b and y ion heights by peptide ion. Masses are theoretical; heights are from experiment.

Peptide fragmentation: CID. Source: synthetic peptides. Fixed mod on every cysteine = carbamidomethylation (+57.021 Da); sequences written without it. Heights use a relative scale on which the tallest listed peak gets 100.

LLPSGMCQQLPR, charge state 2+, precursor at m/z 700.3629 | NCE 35
    272.1717 <4> y2
    385.2558 <2> y3
    401.2054 <2> y6²⁺
    587.2788 <100> y10²⁺
    599.3221 <1> b6
    641.3729 <1> y5
    643.8209 <2> y11²⁺
    759.3528 <1> b7
    801.4036 <1> y6
    989.4655 <1> y8
    1015.4700 <2> b9
    1128.5540 <4> b10
    1173.5503 <4> y10

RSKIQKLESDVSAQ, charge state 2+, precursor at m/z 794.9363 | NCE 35
    305.1456 <2> y3
    372.2354 <2> b3
    404.2140 <4> y4
    485.3195 <5> b4
    492.3035 <3> b8²⁺
    519.2409 <1> y5
    535.8195 <2> b9²⁺
    593.3329 <13> b10²⁺
    606.2729 <4> y6
    613.3780 <11> b5
    642.8671 <47> b11²⁺
    686.3832 <29> b12²⁺
    721.9017 <100> b13²⁺
    735.3156 <3> y7
    741.4730 <16> b6
    848.3996 <4> y8
    854.5571 <19> b7
    976.4946 <6> y9
    983.5997 <22> b8
    1070.6317 <4> b9
    1104.5531 <2> y10
    1185.6586 <19> b10
    1217.6372 <2> y11
    1284.7271 <8> b11
    1371.7590 <1> b12
    1442.7961 <4> b13

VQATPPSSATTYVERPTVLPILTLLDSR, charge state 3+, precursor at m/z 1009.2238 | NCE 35
    400.2191 <3> b4
    797.4880 <1> y14²⁺
    911.5435 <2> y16²⁺
    1027.6146 <2> y9
    1094.1228 <2> y19²⁺
    1129.6414 <2> y20²⁺
    1173.1573 <2> y21²⁺
    1216.6733 <1> y22²⁺
    1265.1998 <9> y23²⁺
    1313.7262 <100> y24²⁺
    1364.2500 <12> y25²⁺
    1399.7686 <29> y26²⁺

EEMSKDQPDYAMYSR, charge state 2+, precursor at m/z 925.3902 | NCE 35
    424.6764 <3> b7²⁺
    425.2143 <5> y3
    477.1650 <3> b4
    556.2548 <11> y4
    565.7504 <3> y9²⁺
    605.2599 <5> b5
    627.2919 <12> y5
    647.7664 <3> b11²⁺
    687.3113 <17> y11²⁺
    720.2869 <19> b6
    730.8274 <16> y12²⁺
    790.3552 <52> y6
    794.8184 <3> b13²⁺
    796.3476 <33> y13²⁺
    848.3455 <25> b7
    860.8689 <12> y14²⁺
    905.3822 <8> y7
    1002.4349 <100> y8
    1060.4252 <20> b9
    1130.4935 <50> y9
    1223.4885 <5> b10
    1245.5205 <66> y10
    1294.5256 <3> b11
    1373.6155 <8> y11
    1425.5660 <2> b12
    1460.6475 <6> y12
    1588.6294 <3> b13

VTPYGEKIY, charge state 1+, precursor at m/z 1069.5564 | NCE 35
    423.2602 <4> y3
    518.2609 <1> b5
    552.3028 <1> y4
    609.3243 <4> y5
    647.3035 <11> b6
    775.3985 <12> b7
    869.4404 <64> y7
    888.4825 <100> b8
    970.4880 <3> y8

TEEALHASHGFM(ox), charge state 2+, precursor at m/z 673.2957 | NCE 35
    231.0975 <12> b2
    313.1216 <13> y2
    341.1638 <1> b6²⁺
    360.1401 <12> b3
    370.1431 <17> y3
    376.6823 <2> b7²⁺
    401.6687 <4> y7²⁺
    420.1983 <2> b8²⁺
    431.1772 <21> b4
    458.2107 <7> y8²⁺
    488.7278 <6> b9²⁺
    493.7293 <12> y9²⁺
    507.2020 <28> y4
    517.2385 <40> b10²⁺
    544.2613 <13> b5
    558.2505 <66> y10²⁺
    590.7727 <61> b11²⁺
    594.2341 <29> y5
    622.7719 <17> y11²⁺
    665.2712 <29> y6
    681.3203 <16> b6
    752.3574 <32> b7
    802.3301 <100> y7
    839.3893 <28> b8
    915.4141 <30> y8
    976.4483 <48> b9
    986.4512 <22> y9
    1033.4697 <22> b10
    1115.4939 <16> y10
    1180.5382 <35> b11